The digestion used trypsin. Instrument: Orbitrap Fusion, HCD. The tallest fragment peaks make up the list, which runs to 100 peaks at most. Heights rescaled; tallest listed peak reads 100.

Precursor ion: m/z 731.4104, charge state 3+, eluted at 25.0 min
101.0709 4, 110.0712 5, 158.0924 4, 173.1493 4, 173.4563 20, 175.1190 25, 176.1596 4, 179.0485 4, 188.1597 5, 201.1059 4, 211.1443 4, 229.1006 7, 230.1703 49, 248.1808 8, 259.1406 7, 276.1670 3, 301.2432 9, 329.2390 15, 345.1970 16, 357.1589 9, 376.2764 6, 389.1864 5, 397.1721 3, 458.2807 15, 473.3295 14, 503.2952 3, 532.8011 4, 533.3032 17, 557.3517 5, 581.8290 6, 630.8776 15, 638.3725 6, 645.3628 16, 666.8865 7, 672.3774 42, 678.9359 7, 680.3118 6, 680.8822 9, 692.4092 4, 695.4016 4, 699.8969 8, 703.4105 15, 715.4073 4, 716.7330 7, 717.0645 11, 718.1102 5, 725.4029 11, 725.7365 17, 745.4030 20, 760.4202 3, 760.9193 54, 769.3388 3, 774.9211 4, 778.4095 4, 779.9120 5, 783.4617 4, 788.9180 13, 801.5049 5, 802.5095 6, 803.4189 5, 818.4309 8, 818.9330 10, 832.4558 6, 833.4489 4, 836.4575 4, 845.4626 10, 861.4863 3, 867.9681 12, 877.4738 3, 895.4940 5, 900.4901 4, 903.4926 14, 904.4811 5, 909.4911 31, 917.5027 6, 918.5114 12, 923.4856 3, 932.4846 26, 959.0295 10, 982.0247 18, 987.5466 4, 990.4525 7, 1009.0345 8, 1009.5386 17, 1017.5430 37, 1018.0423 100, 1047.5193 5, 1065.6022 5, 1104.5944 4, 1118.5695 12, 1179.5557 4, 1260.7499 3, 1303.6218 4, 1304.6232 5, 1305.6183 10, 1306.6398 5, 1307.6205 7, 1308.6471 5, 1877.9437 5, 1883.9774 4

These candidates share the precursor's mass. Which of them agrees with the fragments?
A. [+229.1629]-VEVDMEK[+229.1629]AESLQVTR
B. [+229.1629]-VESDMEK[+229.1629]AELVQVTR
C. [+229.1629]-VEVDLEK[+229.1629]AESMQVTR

A. How many b and y ions match? 25 for A, 11 for B and 15 for C.

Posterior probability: 90%
Peak annotations:
y1 175.1190
y2 276.1670
y4 503.2952
y6 703.4105
y7 832.4558
y8 903.4926
y9 1260.7499
y9^2 630.8776
y10^2 695.4016
y11^2 760.9193
y12^2 818.4309
y13^2 867.9681
y14^2 932.4846
b1 329.2390
b2 458.2807
b3 557.3517
b4 672.3774
b5 803.4189
b7^2 645.3628
b8^2 680.8822
b9^2 745.4030
b10^2 788.9180
b11^2 845.4626
b12^2 909.4911
b13^2 959.0295
y1-NH3 158.0924
y2-NH3 259.1406
y14-H2O^2 923.4856
b10-H2O^2 779.9120
b11-H2O^2 836.4575
b12-H2O^2 900.4901
a1 301.2432
parent-H2O^3 725.4029
parent-NH3^3 725.7365
imm(Q) 101.0709
cleaved tag 230.1703
y12^2+i 818.9330